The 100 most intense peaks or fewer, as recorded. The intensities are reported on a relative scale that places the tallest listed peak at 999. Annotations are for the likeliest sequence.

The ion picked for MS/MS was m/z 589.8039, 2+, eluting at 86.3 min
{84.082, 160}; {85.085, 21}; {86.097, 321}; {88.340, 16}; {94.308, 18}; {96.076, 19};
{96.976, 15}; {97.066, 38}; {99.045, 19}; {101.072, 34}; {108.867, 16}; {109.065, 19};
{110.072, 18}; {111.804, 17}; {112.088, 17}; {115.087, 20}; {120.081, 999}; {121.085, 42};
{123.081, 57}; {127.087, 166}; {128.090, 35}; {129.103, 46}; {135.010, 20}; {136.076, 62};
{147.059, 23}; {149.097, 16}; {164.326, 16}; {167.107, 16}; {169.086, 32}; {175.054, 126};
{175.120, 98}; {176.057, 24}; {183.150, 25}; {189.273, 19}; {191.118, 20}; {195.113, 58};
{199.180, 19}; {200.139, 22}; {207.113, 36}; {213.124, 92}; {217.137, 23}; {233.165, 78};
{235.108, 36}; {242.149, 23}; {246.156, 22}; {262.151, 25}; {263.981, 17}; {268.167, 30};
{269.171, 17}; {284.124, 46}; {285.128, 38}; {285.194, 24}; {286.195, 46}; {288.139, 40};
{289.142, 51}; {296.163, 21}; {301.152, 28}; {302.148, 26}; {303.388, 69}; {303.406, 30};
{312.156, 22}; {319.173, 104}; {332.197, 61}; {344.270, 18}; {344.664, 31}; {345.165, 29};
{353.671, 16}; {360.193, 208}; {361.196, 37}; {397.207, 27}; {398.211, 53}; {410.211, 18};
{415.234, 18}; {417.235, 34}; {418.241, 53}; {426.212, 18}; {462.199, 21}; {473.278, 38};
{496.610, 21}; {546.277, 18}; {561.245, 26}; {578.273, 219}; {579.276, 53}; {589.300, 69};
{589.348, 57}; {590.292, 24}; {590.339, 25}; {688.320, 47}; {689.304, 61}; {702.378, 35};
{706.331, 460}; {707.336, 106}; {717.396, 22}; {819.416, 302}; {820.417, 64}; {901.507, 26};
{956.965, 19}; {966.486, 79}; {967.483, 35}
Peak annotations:
- 86.097: imm(L/I)
- 101.072: imm(Q)
- 112.088: imm(R-NH3)
- 120.081: imm(F)
- 121.085: imm(F)+i
- 175.120: y1
- 195.113: b2-H2O
- 213.124: b2
- 242.149: int IQ
- 262.151: y2
- 302.148: y3-NH3
- 319.173: y3
- 332.197: a3
- 344.664: y6-H2O^2
- 353.671: y6^2
- 360.193: b3
- 361.196: b3+i
- 410.211: y7^2
- 418.241: y4
- 473.278: b4
- 561.245: y5-NH3
- 578.273: y5
- 579.276: y5+i
- 688.320: y6-H2O
- 689.304: y6-NH3
- 706.331: y6
- 707.336: y6+i
- 819.416: y7
- 820.417: y7+i
- 966.486: y8
- 967.483: y8+i
Suggested sequence: [Formyl]-IAFIQC[Carbamidomethyl]VGSR, strong
Monoisotopic mass: 1177.5914 Da
Error: +1.6 ppm
Matched intensity: 62%
Neutral mass: 1177.593 Da
Stretches of unproven order: I1-A2

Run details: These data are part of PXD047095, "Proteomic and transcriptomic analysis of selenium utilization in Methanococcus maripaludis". Biological source: Methanococcus maripaludis. For digestion, trypsin was used. Instrument = Q Exactive; fragmentation = HCD.